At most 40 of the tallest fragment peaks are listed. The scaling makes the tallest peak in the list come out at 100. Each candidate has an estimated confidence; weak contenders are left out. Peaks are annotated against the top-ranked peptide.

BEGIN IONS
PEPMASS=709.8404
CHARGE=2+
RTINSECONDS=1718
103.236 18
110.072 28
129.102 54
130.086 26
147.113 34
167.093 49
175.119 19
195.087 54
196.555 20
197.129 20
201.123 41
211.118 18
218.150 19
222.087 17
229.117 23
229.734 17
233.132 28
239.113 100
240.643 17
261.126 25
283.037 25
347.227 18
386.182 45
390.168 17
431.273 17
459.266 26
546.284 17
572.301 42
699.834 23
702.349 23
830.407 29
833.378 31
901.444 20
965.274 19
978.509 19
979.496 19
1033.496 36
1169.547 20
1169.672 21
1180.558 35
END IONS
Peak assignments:
110.072 imm H
129.102 y1-H2O
130.086 y1-NH3
147.113 y1
201.123 y2-NH3
211.118 a2
218.150 y2
239.113 b2
386.182 b3
572.301 y6
833.378 y8
1033.496 y10
1180.558 y11
Peptide: THFTVTC(cam)PGAEAK [0.99]
PTMs: carbamidomethylation on C7 | Precursor mass error: +0.2 ppm | Intensity explained: 45% | Cleavages seen: 6 of 12 | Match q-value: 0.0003 | Measured neutral mass: 1417.666 Da | Order not shown by the fragments: T1-H2, T4-V5, T6-C7, P8-E11

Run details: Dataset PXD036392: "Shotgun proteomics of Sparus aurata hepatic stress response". The sample under study is from Sparus aurata. Experimental condition: material: liver; trial: net handling; time: 45 days. Digest: trypsin. Instrument | Q Exactive.